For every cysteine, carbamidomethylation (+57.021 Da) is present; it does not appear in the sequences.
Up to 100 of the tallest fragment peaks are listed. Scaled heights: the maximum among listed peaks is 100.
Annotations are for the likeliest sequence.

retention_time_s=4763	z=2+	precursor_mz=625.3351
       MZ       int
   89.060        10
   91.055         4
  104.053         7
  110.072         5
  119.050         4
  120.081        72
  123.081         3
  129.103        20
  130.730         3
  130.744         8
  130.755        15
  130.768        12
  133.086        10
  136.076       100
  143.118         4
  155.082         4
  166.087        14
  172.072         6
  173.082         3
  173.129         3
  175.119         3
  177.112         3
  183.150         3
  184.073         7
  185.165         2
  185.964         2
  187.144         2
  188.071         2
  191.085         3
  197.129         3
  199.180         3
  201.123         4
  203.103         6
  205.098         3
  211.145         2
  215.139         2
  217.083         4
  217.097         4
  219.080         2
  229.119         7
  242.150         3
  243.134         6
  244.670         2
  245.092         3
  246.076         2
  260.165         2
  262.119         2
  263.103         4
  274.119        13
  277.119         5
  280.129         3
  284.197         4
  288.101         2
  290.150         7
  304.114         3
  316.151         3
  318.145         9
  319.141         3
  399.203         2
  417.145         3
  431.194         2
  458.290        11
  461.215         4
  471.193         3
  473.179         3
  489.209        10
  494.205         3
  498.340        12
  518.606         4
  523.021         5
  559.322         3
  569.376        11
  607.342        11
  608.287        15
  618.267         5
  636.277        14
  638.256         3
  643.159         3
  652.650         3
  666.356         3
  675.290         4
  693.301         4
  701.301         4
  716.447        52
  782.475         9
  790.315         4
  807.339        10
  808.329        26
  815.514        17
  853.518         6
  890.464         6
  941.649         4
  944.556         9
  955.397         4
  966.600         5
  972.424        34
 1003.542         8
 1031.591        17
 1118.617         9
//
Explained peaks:
120.081: Imm-F
716.447: y6
815.514: y7
1031.591: y9
498.340: y4
569.376: y5
1118.617: y10
944.556: y8
104.053: Imm-M
417.145: b4-H2O
175.119: y1
304.114: internal SSE
191.085: a2
316.151: internal SEV
288.101: b3-H2O
219.080: b2
First choice: MSSEVFAPLLR (confidence 99%)
PTMs: none; Elemental formula: C56H92N14O16S; Theoretical neutral mass: 1248.6536 Da; Bonds covered: 8 of 10; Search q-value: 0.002; Protein's organism: Homo sapiens; Observed mass: 1248.656 Da

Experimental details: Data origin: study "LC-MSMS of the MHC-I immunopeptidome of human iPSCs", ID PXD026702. The sample was obtained from Homo sapiens. No digest: the peptides were measured without adding a protease. Instrument = Q Exactive HF.